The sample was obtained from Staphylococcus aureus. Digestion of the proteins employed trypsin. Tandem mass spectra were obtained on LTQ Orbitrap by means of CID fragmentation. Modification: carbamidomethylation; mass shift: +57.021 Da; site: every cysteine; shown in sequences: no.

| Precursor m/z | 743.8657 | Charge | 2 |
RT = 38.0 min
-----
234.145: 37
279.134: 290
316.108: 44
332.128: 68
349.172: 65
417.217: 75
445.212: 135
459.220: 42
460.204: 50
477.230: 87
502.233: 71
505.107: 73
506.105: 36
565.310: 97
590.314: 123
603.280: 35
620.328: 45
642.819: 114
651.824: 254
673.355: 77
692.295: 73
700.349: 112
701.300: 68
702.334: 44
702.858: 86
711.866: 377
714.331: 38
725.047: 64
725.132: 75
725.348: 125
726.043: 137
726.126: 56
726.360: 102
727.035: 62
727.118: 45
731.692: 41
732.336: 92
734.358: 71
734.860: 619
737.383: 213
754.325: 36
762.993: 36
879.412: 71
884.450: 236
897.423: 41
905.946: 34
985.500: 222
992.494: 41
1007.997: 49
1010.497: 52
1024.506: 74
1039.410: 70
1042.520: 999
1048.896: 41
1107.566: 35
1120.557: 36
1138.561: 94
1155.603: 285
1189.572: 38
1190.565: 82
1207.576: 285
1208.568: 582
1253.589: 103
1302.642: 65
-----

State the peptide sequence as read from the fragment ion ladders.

A precursor at m/z 743.8657 with charge 2+ means a neutral mass of 1485.717 Da.

y ladder (C-terminus first), start = water + proton (19.018):
y2 234.145: +215.127 = possibly K + S (order not shown)
y3 349.172: +115.027 = D
y4 477.230: +128.058 = Q
y5 590.314: +113.084 = L/I
y6 737.383: +147.069 = F
y7 884.450: +147.067 = F
y8 985.500: +101.050 = T
y9 1042.520: +57.020 = G
y10 1155.603: +113.083 = L/I
y11 1302.642: +147.039 = M(+15.99)
Step from the final y ion to the whole peptide (MH+): 184.08 = possibly P + S (order not shown)

Reading the b ions from the N-terminus, with a proton (1.007) as the start:
b? 332.128: +331.121 = unidentified residues
b? 445.212: +113.084 = L/I
b? 502.233: +57.021 = G
b? 603.280: +101.047 = T
b? 897.423: +294.143 = a gap consistent with F + F
b? 1010.497: +113.074 = L/I
b? 1138.561: +128.064 = Q
b? 1253.589: +115.028 = D
Delta mass, final b ion to full peptide (MH+ minus water): 215.12 = possibly K + S (order not shown)

Putting the steps together: [184.08]M[Oxidation]LGTFFLQD[215.127]. This is not a full sequence. Any L could be I.

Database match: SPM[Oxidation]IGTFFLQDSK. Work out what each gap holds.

184.08 Da is SP, whose residues add up to 184.085.
215.127 Da is SK, whose residues add up to 215.127.
Calculated mass 1485.717 Da; observed 1485.717 Da.

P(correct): 0.99
What each peak is: 234.145 (y_2), 349.172 (y_3), 477.230 (y_4), 590.314 (y_5), 737.383 (y_6), 884.450 (y_7), 985.500 (y_8), 1042.520 (y_9), 1155.603 (y_10), 1302.642 (y_11), 651.824 (y_11^2), 700.349 (y_12^2), 332.128 (b_3), 445.212 (b_4), 502.233 (b_5), 603.280 (b_6), 897.423 (b_8), 1010.497 (b_9), 1138.561 (b_10), 1253.589 (b_11), 459.220 (y_4-18), 460.204 (y_4-17), 1024.506 (y_9-18), 642.819 (y_11-18^2), 732.336 (b_7-18), 879.412 (b_8-18), 992.494 (b_9-18), 1120.557 (b_10-18), 417.217 (a_4), 711.866 (p-64^2), 734.860 (p-18^2)